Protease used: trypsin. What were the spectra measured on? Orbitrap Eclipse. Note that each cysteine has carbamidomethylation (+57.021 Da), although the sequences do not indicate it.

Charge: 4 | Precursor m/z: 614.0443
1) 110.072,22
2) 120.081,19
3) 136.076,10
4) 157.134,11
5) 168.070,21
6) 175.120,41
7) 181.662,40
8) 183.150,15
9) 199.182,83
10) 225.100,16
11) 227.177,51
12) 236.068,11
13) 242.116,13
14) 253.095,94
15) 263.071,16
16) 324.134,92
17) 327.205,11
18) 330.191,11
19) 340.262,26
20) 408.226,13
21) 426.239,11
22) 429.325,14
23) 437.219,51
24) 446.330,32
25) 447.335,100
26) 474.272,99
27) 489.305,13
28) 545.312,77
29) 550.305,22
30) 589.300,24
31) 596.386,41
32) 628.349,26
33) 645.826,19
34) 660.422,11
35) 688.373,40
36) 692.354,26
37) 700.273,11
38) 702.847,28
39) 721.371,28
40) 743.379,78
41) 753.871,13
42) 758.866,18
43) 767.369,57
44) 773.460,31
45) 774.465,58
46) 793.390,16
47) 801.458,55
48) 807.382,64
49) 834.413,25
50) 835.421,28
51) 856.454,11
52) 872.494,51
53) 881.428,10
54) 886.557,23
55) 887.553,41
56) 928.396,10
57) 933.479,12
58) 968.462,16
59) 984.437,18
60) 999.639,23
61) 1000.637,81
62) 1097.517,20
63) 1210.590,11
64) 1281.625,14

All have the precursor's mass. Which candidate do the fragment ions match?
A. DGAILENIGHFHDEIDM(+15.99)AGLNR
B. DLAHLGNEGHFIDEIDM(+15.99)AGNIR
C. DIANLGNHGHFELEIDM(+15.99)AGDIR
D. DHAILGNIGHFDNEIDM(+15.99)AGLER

Option: D; peptide: DHAILGNIGHFDNEIDM(+15.99)AGLER. Series b and y, matched ions: 1 for A, 4 for B, 2 for C and 13 for D.

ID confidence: firm, 99%
Assigned peaks: 474.272 y4; 253.095 b2; 324.134 b3; 743.379 y7-64; 545.312 y5; 807.382 y7; 767.369 b14^2; 437.219 b4; 175.120 y1; 702.847 b13^2; 721.371 b7; 692.354 y6; 628.349 y6-64; 550.305 b5; 110.072 Imm-H; 120.081 Imm-F; 645.826 b12^2; 758.866 b14-17^2; 225.100 a2; 881.428 b16^2